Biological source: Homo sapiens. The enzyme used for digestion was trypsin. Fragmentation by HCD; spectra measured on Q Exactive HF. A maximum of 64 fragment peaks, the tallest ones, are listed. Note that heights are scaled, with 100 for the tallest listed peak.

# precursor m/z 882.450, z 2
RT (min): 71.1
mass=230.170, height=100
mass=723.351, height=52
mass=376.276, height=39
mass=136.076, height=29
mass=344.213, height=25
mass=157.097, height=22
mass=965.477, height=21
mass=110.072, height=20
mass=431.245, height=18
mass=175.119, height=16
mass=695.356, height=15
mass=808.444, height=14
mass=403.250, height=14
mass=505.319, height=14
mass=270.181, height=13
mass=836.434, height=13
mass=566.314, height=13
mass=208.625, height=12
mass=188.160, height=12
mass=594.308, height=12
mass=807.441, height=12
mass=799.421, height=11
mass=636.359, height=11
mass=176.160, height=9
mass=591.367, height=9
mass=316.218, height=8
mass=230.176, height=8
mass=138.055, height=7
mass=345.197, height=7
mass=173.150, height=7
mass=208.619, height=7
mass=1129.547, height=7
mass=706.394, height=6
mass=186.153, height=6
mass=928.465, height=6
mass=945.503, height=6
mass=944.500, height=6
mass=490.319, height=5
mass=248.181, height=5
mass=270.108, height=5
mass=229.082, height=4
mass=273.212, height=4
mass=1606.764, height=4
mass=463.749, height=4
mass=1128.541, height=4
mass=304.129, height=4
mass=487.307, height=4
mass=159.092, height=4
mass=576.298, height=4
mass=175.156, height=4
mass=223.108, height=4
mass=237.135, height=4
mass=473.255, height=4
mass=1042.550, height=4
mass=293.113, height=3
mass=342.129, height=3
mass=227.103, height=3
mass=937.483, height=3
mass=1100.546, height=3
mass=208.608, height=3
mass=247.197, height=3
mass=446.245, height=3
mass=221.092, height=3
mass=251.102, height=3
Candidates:
#1 [TMT6plex]-NSYEIEYMEK[TMT6plex] [almost certain]
Modified residues: a TMT 6/10/11-plex tag on the N-terminus and a TMT 6/10/11-plex tag on K10
Chemical formula: C73[13C]8H124N14[15N]2O25S
Calculated monoisotopic mass: 1762.8853 Da
Backbone bonds with an ion: 9 of 9
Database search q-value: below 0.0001
Protein match: Transforming acidic coiled-coil-containing protein 2 (TACC2, O95359)
Protein positions: 2521-2530
Taxon: Homo sapiens
Measured neutral mass: 1762.885 Da
Peak assignments:
376.276 y1 +K[TMT6plex]
505.319 y2 +E
636.359 y3 +M
799.421 y4 +Y
928.465 y5 +E
344.213 b1 +[TMT6plex]-N
431.245 b2 +S
594.308 b3 +Y
723.351 b4 +E
836.434 b5 +I
965.477 b6 +E
1128.541 b7 +Y
487.307 y2-H2O
576.298 b3-H2O
316.218 a1
403.250 a2
566.314 a3
695.356 a4
808.444 a5
937.483 a6
1100.546 a7
223.108 internal-SY-CO
251.102 internal-SY
293.113 internal-YE
136.076 Y immonium
230.170 tag ion